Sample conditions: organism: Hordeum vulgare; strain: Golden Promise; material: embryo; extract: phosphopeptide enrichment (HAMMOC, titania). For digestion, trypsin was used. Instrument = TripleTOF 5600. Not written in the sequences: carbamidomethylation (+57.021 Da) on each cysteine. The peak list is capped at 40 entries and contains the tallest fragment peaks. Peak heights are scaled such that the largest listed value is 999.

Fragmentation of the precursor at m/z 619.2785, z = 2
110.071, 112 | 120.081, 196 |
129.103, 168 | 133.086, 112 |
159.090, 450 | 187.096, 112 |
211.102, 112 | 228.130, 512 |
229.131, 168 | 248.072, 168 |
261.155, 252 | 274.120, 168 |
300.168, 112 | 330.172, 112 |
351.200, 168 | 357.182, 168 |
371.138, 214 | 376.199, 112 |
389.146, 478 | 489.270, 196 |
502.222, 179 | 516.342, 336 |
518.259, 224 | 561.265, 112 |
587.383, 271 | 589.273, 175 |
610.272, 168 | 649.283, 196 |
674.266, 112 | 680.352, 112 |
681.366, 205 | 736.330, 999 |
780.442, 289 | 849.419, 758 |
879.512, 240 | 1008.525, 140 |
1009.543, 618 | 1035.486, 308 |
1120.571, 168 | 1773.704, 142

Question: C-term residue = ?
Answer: Lysine [K].

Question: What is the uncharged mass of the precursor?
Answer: Neutral mass: 1236.542 Da; formula: (m/z − 1.00728) × 2.

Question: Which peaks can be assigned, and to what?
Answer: 261.155 = y2; 489.270 = y4; 736.330 = y6; 849.419 = y7; 1035.486 = y8; 518.259 = y8^2+; 389.146 = b3; 502.222 = b4; 589.273 = b5; 129.103 = y1-H2O; 371.138 = b3-H2O; 561.265 = a5; 610.272 = precursor-H2O^2+; 248.072 = int(SC); 159.090 = imm(W)

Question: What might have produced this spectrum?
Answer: SDWLSCLDNK 0.99

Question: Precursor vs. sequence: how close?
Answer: The expected m/z is 619.2795, making the error -1.6 ppm.